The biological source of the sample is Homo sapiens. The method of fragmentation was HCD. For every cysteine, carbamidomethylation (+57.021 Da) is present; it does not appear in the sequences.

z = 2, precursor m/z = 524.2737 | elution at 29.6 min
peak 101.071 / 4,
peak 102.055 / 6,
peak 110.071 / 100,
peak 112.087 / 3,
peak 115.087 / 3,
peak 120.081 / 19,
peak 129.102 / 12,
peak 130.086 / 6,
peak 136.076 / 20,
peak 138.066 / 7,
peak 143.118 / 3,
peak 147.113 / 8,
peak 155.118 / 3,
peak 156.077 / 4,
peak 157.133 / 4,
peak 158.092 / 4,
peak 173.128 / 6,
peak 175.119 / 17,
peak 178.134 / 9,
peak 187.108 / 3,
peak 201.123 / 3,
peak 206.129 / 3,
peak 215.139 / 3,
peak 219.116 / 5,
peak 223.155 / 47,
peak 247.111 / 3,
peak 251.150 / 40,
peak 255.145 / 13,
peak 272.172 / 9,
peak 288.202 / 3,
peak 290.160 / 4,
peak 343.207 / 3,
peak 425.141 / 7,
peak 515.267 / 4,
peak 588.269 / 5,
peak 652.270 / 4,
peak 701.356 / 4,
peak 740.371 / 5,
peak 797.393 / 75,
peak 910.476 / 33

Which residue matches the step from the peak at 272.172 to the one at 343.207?
It works out to 71.035, which fits alanine (A) (residue mass 71.037).

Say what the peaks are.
[(175.119, "y1 +R"), (272.172, "y2 +P"), (343.207, "y3 +A"), (740.371, "y6 +SFY"), (797.393, "y7 +G"), (910.476, "y8 +L"), (251.150, "b2 +HL"), (158.092, "y1-NH3"), (255.145, "y2-NH3"), (290.160, "b3-H2O"), (223.155, "a2"), (515.267, "parent-H2O^2+"), (110.071, "imm(H)"), (112.087, "imm(R-NH3)"), (120.081, "imm(F)"), (136.076, "imm(Y)")]

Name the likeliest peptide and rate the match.
HLGSFYAPR
Probability: 99%

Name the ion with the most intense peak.
m/z 110.071: imm(H), the immonium ion of histidine.